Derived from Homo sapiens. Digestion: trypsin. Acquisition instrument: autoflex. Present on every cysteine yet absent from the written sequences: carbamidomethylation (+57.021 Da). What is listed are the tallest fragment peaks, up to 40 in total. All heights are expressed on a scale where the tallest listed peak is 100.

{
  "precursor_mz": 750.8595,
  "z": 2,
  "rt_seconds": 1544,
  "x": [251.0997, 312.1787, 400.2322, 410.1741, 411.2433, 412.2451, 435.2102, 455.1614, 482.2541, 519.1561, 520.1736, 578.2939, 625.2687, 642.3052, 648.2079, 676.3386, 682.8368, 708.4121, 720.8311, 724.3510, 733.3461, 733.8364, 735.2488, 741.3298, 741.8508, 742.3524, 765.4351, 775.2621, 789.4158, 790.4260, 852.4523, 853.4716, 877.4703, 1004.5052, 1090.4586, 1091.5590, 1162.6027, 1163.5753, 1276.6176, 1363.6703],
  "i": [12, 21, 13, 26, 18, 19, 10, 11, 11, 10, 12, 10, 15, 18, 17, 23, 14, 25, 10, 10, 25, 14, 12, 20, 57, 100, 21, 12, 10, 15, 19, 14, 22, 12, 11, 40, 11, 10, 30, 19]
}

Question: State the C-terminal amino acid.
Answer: Arginine [R].

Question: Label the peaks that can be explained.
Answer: 410.1741 b4, 625.2687 b6, 676.3386 y5, 741.8508 precursor-H2O 2+, 742.3524 precursor-NH3 2+, 789.4158 y6, 1004.5052 y8, 1091.5590 y9, 1162.6027 y10, 1276.6176 y11, 1363.6703 y12

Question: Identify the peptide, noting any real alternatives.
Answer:
1. HSNASQSLCEIVR | 0.99

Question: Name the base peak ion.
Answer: The identity of the m/z 742.3524 peak is precursor-NH3 2+: the whole peptide after loss of ammonia.

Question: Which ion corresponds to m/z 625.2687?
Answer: The ion b6 gives the peak at m/z 625.2687; it corresponds to the first 6 residues (HSNASQ), charge 1+.

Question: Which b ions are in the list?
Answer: b4 and b6.

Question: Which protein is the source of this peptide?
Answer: Serine/threonine-protein phosphatase 6 regulatory subunit 3 (PPP6R3, Q5H9R7), residues 208 to 220.